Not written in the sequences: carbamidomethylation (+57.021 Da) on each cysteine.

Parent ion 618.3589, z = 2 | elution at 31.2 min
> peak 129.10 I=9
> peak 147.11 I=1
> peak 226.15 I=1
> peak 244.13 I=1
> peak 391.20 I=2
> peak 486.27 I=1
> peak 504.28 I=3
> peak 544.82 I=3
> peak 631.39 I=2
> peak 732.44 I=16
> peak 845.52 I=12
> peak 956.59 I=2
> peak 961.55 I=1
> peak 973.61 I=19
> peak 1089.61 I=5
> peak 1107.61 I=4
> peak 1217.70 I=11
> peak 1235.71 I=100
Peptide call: FDKITSRIQK
Assignment confidence: firm, 99%
Chemical formula: C55H94N16O16; Precursor mass error: -0.1 ppm; Backbone bonds with an ion: 7 of 9; Protein match: Ribonucleoside-diphosphate reductase large subunit (RRM1, P23921); Position in protein: 15-24; Species: Homo sapiens; Observed mass: 1234.703 Da; Order not fixed by the main ion series: S6-I8
Marked peaks: y1 at 147.11, y5 at 631.39, y6 at 732.44, y7 at 845.52, y8 at 973.61, y9++ at 544.82, b3 at 391.20, b4 at 504.28, b8 at 961.55, b9 at 1089.61, y1-H2O at 129.10, y8-NH3 at 956.59, b4-H2O at 486.27, parent at 1235.71

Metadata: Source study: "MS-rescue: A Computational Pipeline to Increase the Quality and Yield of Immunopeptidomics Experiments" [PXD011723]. The sample was sourced from Homo sapiens. No protease step here; the peptides were measured undigested. Recorded on Orbitrap Fusion Lumos.